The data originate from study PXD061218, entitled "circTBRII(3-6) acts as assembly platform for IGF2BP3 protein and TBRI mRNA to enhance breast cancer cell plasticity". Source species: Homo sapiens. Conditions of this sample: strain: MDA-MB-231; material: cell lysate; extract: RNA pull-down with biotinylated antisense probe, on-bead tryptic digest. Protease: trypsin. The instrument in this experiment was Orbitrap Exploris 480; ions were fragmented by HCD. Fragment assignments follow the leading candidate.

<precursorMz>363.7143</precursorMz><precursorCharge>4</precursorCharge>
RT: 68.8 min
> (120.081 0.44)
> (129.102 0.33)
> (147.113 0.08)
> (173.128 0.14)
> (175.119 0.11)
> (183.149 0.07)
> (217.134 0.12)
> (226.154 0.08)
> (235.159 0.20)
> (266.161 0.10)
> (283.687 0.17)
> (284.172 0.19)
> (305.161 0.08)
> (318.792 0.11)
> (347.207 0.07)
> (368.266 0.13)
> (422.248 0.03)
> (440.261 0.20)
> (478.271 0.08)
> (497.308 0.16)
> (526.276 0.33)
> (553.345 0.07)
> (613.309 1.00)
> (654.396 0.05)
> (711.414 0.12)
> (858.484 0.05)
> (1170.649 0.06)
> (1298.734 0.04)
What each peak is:
ion	m/z
y1	147.11
y2	284.17
y4	440.26
y5	553.35
y6	654.40
y7	711.41
y8	858.48
y9(2+)	478.27
b5	497.31
y1-H2O	129.10
y2-H2O	266.16
y4-H2O	422.25
y7-H2O(2+)	347.21
imm F	120.08
Best hit: TGKPLPFGTLGVHK - 99%
Modifications: none
Chemical formula: C68H110N18O17
Calculated mass: 1450.8296 Da
Explained intensity: 43%
Cleavages seen: 8 of 13
From protein: DNA ligase 3 (LIG3, P49916)
Stretches of unproven order: T1-L5, G11-V12